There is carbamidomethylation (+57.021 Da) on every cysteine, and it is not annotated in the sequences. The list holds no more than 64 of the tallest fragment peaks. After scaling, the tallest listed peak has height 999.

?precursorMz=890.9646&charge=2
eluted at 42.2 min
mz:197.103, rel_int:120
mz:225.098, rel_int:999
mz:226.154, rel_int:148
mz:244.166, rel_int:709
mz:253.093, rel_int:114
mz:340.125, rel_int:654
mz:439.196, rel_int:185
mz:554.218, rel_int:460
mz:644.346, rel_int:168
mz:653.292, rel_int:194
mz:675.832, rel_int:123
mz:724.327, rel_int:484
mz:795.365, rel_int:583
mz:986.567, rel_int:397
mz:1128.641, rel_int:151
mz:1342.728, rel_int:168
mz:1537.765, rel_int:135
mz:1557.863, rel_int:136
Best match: SHDVDVAAPAGVTFAVPK (confidence 90%)
PTMs: none | Chemical formula: C80H125N21O25 | Calculated monoisotopic mass: 1779.9155 Da | Mass error: -0.5 ppm | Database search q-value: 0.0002 | Protein: Large ribosomal subunit protein uL6 (rplF, B8H4E9) | Organism: Caulobacter vibrioides | Precursor neutral mass: 1779.915 Da | Termini: one end was not made by the enzyme | Order taken from the database: S1-H2, P9-V16, P17-K18
What each peak is:
mz:197.103, rel_int:120, label:a2
mz:225.098, rel_int:999, label:b2
mz:226.154, rel_int:148, label:y2-H2O
mz:244.166, rel_int:709, label:y2
mz:253.093, rel_int:114, label:internal HD
mz:340.125, rel_int:654, label:b3
mz:439.196, rel_int:185, label:b4
mz:554.218, rel_int:460, label:b5
mz:644.346, rel_int:168, label:?
mz:653.292, rel_int:194, label:b6
mz:675.832, rel_int:123, label:?
mz:724.327, rel_int:484, label:b7
mz:795.365, rel_int:583, label:b8
mz:986.567, rel_int:397, label:y10
mz:1128.641, rel_int:151, label:y12
mz:1342.728, rel_int:168, label:y14
mz:1537.765, rel_int:135, label:b16
mz:1557.863, rel_int:136, label:?

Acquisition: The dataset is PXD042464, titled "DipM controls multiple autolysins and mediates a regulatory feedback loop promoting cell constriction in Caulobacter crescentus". Organism of origin: Caulobacter vibrioides. Recorded for this sample: strain: NA1000 derivative; material: cells; extract: anti-FLAG co-immunoprecipitation after formaldehyde crosslinking. Proteolytic enzyme: trypsin. Measured on Q Exactive Plus (HCD).